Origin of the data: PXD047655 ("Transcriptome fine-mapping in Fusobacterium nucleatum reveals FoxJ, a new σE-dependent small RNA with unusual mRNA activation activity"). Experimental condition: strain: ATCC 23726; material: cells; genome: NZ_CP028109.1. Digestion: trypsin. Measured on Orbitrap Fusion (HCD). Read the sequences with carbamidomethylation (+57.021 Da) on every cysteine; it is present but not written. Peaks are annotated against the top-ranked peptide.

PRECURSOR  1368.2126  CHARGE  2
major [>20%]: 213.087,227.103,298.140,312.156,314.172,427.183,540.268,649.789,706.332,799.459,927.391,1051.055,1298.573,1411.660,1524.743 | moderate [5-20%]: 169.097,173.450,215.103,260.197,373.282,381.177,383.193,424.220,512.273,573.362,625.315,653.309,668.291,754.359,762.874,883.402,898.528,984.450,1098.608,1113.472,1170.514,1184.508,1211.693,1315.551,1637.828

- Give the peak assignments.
  260.197 y2; 373.282 y3; 573.362 y5; 799.459 y7; 898.528 y8; 1098.608 y10; 1211.693 y11; 653.309 b6; 754.359 b7; 883.402 b8; 984.450 b9; 1170.514 b11; 1298.573 b12; 649.789 b12²⁺; 1411.660 b13; 706.332 b13²⁺; 1524.743 b14; 762.874 b14²⁺; 1637.828 b15; 625.315 a6; 227.103 internal PE; 298.140 internal PEA; 314.172 internal LAE; 427.183 internal PEAE; 540.268 internal PEAEI

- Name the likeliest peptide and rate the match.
  VLGMDHTETGEQLLLAEVPEAEILK
Conf.: high

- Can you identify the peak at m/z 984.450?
  m/z: 984.450 | Ion: b9 | Description: the first 9 residues (VLGMDHTET), charge 1+